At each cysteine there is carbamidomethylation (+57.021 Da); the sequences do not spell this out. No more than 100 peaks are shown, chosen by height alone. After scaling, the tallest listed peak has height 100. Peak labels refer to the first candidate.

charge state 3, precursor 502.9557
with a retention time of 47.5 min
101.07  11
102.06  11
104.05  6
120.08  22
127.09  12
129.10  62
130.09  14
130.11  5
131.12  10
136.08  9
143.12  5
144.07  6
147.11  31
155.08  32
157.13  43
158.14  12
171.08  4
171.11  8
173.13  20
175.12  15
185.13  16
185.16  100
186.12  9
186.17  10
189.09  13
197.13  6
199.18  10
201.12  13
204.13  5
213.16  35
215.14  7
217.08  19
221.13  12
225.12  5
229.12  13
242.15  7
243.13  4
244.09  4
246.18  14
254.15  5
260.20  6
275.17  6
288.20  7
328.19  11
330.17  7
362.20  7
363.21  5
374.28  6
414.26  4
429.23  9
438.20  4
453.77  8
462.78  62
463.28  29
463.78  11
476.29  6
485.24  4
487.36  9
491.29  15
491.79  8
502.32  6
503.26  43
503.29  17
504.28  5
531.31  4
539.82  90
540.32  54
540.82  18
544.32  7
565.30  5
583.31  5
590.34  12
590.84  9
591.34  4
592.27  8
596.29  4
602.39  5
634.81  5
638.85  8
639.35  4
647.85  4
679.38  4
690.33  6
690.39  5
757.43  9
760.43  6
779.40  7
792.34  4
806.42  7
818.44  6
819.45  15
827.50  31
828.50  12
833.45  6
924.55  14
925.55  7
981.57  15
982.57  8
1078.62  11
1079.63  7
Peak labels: 101.07 is immonium Q; 127.09 is internal PG-CO; 129.10 is y1-H2O; 130.09 is y1-NH3; 130.11 is y1-H2O iso1; 147.11 is y1; 155.08 is internal PG; 185.16 is a2; 186.17 is a2 iso1; 189.09 is internal DT-CO; 201.12 is internal LD-CO; 213.16 is b2; 217.08 is internal DT; 229.12 is internal LD; 244.09 is internal QD; 246.18 is y2; 328.19 is b3; 330.17 is internal LDT; 374.28 is y3; 414.26 is y7(2+); 429.23 is b4; 438.20 is internal PPQD; 453.77 is y8-H2O(2+); 462.78 is y8(2+); 463.28 is y8(2+) iso1; 463.78 is y8(2+) iso2; 487.36 is y4; 491.29 is y9(2+); 491.79 is y9(2+) iso1; 539.82 is y10(2+); 540.32 is y10(2+) iso1; 540.82 is y10(2+) iso2; 565.30 is b6-H2O; 583.31 is b6; 590.34 is y11(2+); 590.84 is y11(2+) iso1; 592.27 is internal PGPPQD; 602.39 is y5; 638.85 is y12-H2O(2+); 639.35 is y12-H2O(2+) iso1; 647.85 is y12(2+); 679.38 is internal PPQDLK; 827.50 is y7; 828.50 is y7 iso1; 924.55 is y8; 925.55 is y8 iso1; 981.57 is y9; 982.57 is y9 iso1; 1078.62 is y10; 1079.63 is y10 iso1
Suggested sequence: VLDTPGPPQDLKVK 99%
Modified residues: none
Theoretical neutral mass: 1505.8453 Da
Precursor error: -0.0 ppm

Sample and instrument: Species: Homo sapiens. Sample details: method: strong cation exchange fractionation; extract: strong cation exchange peptide fraction; fraction: SCX fraction 4. Digest: trypsin. Spectra were acquired by HCD fragmentation.